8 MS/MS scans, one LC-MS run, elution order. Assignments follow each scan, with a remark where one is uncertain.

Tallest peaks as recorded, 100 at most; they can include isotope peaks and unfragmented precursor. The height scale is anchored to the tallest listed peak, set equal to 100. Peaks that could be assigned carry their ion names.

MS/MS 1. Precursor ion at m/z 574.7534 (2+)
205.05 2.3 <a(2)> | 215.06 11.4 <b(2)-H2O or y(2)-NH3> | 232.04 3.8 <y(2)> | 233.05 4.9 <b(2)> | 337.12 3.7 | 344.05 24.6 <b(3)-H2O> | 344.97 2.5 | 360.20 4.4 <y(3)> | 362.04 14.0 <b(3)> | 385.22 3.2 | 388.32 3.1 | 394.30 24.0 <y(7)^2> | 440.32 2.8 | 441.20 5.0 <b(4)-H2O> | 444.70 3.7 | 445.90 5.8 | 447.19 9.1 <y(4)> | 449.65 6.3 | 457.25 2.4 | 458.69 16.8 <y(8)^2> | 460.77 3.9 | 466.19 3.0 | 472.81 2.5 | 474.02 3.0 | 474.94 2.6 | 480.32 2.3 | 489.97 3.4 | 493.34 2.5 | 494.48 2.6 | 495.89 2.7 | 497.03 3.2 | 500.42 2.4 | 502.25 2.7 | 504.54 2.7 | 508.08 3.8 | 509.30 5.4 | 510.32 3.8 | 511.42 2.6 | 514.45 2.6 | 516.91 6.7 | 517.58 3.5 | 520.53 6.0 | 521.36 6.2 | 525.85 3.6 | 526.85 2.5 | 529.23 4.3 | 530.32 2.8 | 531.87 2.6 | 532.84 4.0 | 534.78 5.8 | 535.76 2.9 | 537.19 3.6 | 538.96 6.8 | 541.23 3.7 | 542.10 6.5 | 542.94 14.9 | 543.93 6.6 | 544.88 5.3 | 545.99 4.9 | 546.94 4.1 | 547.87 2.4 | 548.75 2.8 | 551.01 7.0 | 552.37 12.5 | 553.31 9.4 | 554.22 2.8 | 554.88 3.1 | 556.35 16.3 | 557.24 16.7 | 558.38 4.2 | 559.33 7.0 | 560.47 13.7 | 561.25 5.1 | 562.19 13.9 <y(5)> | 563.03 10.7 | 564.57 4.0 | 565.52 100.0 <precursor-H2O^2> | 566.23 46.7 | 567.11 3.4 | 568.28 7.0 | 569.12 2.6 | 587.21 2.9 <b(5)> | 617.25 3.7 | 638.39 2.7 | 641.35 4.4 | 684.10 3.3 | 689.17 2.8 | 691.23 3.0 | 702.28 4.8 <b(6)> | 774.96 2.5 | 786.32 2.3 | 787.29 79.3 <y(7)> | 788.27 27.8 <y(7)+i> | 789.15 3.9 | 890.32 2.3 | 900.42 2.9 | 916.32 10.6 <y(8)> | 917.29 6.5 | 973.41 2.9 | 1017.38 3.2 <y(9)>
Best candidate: MTEPQN[Deamidated]SQGR
Probability correct: 98%
Formula: C44H73N15O19S | Precursor mass error: -0.5 ppm | Bond coverage: 7 of 9 | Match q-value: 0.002 | Residues whose order the peaks leave open: P4-Q5, G9-R10

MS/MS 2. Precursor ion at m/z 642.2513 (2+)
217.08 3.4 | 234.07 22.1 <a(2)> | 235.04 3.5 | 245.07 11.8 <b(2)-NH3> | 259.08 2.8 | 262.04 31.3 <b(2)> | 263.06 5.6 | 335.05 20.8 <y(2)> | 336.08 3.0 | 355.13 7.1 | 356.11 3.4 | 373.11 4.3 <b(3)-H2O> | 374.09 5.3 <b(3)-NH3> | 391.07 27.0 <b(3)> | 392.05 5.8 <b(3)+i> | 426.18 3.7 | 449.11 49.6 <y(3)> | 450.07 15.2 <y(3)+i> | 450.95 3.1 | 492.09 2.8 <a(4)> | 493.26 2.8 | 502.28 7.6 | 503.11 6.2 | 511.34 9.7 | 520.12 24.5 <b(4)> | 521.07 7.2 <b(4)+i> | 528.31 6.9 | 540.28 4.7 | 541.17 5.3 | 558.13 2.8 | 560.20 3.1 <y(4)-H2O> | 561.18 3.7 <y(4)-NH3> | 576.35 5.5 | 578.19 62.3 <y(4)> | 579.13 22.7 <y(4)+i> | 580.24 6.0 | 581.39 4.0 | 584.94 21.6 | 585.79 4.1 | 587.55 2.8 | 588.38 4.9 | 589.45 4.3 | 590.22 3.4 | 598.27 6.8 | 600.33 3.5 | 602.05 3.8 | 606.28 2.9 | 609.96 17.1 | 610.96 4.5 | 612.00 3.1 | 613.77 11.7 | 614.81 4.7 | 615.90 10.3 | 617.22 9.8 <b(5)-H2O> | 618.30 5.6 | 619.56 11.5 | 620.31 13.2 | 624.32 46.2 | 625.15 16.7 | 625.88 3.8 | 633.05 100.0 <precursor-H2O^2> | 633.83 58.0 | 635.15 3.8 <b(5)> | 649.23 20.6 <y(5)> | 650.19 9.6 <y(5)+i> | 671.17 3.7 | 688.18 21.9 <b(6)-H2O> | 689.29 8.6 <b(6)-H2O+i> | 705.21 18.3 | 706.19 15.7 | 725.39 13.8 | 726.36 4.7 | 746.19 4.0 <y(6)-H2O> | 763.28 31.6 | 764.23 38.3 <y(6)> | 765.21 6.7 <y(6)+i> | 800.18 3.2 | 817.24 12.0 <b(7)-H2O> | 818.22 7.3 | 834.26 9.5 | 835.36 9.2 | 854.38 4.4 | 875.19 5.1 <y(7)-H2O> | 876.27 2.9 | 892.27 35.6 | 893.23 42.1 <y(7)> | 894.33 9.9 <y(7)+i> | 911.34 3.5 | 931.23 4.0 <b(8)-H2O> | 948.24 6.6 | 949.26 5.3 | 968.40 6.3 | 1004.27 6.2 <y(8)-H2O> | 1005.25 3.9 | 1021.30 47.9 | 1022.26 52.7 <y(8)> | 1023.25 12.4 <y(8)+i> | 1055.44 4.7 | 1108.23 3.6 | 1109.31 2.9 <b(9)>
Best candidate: NFEEN[Deamidated]AENC[Carbamidomethyl]R
Probability correct: 99%
Formula: C50H74N16O22S | Precursor mass error: -0.3 ppm | Bond coverage: 8 of 9 | Residues whose order the peaks leave open: N1-F2

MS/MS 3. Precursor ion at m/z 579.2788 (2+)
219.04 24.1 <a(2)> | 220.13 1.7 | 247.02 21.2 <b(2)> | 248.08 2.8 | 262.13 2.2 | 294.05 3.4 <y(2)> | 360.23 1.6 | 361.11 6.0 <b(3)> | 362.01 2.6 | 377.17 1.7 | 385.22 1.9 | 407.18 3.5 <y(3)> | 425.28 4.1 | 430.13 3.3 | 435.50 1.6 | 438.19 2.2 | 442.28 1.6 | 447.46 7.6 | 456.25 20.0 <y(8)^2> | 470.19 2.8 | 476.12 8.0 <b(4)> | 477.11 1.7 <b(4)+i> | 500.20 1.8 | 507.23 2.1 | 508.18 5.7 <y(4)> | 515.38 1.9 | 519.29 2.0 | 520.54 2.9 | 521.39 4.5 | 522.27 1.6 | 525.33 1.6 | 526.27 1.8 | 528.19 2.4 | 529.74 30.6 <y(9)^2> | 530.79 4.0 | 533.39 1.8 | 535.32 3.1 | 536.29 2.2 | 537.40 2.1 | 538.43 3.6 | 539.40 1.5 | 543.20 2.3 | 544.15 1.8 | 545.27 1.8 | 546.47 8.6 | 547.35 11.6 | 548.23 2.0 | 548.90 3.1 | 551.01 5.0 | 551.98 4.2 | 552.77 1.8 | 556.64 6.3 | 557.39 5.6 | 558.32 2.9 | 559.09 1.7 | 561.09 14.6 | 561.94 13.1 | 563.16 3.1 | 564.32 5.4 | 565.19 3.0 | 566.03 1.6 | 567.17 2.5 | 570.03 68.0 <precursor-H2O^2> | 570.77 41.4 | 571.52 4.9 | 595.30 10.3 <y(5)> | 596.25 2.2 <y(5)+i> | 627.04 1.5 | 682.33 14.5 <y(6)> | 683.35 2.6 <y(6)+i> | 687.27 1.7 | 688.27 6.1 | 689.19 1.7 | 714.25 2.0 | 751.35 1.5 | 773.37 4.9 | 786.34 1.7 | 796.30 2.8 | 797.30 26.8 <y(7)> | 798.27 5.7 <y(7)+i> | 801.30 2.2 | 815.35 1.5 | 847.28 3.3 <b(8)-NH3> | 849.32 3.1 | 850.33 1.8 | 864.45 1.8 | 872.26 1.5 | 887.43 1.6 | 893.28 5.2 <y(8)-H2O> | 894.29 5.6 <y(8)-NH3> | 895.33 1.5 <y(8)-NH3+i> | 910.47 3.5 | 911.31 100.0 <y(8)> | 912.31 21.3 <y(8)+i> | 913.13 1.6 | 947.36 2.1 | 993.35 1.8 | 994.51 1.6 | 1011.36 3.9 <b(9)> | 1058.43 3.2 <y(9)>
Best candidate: VFNN[Deamidated]SSTLM[Oxidation]K
Probability correct: 85%
Alternative assignments: VFN[Deamidated]NSSTLM[Oxidation]K 10%
Formula: C49H80N12O18S | Precursor mass error: -0.3 ppm | Bond coverage: 9 of 9 | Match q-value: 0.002 | Residues whose order the peaks leave open: none

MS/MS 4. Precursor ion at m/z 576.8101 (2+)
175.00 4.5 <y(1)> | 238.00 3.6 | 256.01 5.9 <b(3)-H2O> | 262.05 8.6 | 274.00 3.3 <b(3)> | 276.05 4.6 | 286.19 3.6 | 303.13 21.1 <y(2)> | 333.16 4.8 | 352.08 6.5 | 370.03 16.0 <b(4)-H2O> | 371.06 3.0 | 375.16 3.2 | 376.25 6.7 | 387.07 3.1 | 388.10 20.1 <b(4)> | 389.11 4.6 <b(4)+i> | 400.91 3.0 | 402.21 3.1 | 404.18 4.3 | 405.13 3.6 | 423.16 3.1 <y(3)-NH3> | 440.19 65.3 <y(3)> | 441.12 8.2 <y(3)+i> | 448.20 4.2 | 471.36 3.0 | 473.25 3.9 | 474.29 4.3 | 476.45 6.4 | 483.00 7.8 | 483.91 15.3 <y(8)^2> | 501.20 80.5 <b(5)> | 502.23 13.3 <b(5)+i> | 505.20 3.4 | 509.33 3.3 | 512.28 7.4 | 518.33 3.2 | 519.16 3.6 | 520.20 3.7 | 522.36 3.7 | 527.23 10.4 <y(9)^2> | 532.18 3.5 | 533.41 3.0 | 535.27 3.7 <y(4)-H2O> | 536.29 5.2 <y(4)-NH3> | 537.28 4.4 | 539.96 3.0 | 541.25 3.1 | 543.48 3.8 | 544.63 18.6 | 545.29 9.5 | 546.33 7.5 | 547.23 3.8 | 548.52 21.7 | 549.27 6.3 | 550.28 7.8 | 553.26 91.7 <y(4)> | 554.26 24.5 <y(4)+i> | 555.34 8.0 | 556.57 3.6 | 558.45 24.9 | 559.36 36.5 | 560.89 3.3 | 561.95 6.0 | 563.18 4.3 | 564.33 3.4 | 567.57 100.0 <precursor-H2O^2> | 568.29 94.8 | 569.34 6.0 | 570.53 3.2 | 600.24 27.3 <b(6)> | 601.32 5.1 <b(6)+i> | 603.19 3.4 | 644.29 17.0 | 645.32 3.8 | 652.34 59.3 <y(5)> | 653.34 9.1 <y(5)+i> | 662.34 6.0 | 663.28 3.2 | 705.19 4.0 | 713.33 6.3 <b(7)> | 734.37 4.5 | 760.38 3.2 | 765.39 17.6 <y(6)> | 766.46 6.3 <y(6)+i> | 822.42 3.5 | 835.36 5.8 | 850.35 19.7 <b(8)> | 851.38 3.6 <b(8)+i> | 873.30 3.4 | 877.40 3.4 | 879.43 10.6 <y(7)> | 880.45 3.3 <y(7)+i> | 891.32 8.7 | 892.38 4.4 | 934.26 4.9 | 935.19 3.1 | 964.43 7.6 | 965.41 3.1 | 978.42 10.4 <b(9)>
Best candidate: [Acetyl]-GSSNLVLHQR
Probability correct: 90%
Formula: C48H81N17O16 | Precursor mass error: +0.8 ppm | Bond coverage: 9 of 9 | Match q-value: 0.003 | Residues whose order the peaks leave open: none

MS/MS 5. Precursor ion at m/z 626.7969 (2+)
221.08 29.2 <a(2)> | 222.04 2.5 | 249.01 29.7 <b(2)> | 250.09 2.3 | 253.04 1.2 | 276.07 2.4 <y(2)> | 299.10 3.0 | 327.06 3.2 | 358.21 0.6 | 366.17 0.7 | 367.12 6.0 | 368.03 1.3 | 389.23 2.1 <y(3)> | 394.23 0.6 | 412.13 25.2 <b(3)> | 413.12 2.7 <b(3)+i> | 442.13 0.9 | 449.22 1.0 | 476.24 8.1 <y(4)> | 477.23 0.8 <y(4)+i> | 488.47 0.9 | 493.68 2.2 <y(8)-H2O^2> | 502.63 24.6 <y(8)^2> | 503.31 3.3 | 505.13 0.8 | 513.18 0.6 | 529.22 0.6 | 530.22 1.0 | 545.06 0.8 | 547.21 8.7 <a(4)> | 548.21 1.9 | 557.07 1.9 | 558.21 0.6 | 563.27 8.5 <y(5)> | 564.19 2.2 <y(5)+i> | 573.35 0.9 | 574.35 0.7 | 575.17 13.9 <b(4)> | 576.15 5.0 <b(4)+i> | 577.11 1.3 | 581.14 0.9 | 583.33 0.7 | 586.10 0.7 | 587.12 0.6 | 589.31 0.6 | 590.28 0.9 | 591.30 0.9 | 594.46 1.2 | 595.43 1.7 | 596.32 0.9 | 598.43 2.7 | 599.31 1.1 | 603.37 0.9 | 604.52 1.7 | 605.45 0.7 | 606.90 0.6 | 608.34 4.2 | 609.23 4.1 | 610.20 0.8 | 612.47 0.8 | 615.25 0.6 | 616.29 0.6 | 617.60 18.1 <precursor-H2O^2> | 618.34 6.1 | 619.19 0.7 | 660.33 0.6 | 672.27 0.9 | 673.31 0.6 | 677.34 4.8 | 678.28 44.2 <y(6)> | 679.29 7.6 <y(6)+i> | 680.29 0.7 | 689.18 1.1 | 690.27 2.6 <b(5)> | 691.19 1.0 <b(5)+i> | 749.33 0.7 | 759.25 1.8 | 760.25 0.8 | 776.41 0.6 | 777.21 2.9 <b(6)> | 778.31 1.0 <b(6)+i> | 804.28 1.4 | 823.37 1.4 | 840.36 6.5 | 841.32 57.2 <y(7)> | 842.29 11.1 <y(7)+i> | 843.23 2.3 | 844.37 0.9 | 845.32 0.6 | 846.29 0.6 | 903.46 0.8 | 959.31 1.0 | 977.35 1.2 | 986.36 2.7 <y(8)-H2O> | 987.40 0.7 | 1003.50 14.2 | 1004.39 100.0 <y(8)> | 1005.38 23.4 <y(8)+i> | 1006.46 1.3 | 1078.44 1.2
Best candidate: TFYYN[Deamidated]SSLTR
Probability correct: 98%
Formula: C57H81N13O19 | Precursor mass error: +1.7 ppm | Bond coverage: 7 of 9 | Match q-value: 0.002 | Residues whose order the peaks leave open: T1-F2, T9-R10

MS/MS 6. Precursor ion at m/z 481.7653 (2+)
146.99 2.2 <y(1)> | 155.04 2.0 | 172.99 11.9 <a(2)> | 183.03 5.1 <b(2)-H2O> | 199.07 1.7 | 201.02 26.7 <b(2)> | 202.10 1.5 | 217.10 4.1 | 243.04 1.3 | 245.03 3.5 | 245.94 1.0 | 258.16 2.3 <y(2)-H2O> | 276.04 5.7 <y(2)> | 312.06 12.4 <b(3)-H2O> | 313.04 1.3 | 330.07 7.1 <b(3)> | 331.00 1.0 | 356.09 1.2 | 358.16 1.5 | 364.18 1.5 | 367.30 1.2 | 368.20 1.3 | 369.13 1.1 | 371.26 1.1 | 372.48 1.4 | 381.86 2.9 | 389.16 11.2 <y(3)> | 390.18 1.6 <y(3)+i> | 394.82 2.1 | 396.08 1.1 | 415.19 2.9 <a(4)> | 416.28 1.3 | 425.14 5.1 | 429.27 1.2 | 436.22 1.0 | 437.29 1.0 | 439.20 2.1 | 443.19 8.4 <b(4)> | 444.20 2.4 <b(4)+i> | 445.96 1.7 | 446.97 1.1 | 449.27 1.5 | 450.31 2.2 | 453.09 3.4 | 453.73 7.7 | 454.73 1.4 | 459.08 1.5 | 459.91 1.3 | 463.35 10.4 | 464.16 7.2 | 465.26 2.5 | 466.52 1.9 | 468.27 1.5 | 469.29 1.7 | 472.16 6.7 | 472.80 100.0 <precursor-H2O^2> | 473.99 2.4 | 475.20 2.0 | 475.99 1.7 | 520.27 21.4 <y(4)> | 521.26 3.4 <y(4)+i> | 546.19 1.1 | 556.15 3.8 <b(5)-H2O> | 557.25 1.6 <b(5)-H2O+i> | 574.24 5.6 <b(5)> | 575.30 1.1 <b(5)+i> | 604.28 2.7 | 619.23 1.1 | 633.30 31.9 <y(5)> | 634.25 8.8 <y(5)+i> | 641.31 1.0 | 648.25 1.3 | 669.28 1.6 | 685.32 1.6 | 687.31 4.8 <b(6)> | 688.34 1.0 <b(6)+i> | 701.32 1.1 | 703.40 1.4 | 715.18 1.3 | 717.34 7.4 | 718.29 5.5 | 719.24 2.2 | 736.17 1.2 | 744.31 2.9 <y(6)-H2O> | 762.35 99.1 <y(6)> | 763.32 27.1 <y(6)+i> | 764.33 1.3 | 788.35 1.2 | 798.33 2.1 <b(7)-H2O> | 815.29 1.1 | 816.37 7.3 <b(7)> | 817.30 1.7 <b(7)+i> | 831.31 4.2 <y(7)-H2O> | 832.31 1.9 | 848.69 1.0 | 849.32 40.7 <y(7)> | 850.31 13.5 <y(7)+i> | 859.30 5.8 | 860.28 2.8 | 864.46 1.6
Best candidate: LSELMLEK
Probability correct: 99%
Formula: C42H75N9O14S | Precursor mass error: +0.7 ppm | Bond coverage: 7 of 7 | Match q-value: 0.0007 | Residues whose order the peaks leave open: none

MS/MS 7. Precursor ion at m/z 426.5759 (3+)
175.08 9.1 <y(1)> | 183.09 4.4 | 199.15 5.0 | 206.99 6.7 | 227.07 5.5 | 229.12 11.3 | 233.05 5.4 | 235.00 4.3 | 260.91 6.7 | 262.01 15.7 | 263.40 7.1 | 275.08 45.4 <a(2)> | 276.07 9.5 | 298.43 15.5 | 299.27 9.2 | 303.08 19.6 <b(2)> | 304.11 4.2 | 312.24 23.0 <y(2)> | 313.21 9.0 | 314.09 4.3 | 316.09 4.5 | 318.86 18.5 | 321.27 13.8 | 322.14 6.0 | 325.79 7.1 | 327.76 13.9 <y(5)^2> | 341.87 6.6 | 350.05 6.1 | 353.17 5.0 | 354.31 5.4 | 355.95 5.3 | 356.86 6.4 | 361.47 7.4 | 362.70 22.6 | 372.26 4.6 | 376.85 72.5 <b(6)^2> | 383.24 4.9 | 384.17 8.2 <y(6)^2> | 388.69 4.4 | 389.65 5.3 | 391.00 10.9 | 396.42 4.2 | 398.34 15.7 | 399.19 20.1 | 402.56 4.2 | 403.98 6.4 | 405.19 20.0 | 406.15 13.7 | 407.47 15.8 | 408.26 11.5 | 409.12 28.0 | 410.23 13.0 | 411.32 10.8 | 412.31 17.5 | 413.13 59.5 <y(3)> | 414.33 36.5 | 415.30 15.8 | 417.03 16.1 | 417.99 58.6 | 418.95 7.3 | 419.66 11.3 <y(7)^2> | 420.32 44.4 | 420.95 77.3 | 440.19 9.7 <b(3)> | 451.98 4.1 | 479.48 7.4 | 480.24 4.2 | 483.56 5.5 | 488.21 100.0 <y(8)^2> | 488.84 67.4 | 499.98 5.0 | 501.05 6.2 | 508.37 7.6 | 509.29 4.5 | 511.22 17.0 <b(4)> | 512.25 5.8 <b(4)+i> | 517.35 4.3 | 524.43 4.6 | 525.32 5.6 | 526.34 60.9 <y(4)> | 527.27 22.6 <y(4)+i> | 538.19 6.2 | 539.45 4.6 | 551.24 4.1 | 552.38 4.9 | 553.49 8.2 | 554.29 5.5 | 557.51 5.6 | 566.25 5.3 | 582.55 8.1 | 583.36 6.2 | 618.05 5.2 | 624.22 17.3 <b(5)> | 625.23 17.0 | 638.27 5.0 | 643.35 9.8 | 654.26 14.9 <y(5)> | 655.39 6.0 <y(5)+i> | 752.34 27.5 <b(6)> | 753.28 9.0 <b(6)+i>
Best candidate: [Delta:H(2)C(2)]-YLHALQITHR
Probability correct: 80%
Alternative assignments: anything else 20%

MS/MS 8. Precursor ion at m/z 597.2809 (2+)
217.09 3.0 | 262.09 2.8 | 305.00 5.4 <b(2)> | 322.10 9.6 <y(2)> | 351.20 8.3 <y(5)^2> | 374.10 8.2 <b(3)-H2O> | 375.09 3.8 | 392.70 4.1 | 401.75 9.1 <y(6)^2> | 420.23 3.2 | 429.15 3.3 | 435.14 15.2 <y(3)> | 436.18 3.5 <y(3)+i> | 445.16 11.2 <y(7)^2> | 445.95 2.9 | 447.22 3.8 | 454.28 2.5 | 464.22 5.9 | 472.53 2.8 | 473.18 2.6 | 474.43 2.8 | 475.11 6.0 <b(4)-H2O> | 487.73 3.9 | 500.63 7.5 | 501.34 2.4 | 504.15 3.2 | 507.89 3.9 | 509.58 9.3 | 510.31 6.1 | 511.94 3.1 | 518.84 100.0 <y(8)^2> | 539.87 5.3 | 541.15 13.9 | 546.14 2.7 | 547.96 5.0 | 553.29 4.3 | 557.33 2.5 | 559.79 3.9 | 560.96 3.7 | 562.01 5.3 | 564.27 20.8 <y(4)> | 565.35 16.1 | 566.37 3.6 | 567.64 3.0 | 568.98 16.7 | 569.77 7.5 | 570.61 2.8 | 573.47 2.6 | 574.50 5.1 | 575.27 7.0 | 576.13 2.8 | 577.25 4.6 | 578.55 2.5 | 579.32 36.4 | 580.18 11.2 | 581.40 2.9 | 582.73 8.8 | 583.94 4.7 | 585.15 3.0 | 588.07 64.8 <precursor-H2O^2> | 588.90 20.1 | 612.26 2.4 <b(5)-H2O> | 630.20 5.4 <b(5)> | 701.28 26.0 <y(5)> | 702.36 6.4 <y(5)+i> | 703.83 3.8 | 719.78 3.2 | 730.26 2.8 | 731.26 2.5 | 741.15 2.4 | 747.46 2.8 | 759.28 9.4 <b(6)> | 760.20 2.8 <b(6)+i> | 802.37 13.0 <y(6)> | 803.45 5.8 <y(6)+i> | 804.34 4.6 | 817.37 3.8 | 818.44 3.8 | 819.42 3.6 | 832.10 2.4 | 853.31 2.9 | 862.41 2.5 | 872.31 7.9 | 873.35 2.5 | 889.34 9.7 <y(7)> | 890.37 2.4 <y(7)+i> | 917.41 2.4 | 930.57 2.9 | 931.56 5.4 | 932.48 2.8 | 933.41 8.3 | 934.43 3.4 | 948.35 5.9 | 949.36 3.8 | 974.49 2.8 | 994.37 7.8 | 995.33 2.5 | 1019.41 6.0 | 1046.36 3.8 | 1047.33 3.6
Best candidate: [Acetyl]-DFSTHEIFR
Probability correct: 80%
Alternative assignments: anything else 20%

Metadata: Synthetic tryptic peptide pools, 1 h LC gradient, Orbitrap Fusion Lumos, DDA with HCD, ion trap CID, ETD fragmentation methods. Note that fragmentation was by CID. Fragment m/z values are accurate only to about 0.5. Sample: chemically synthesised peptides.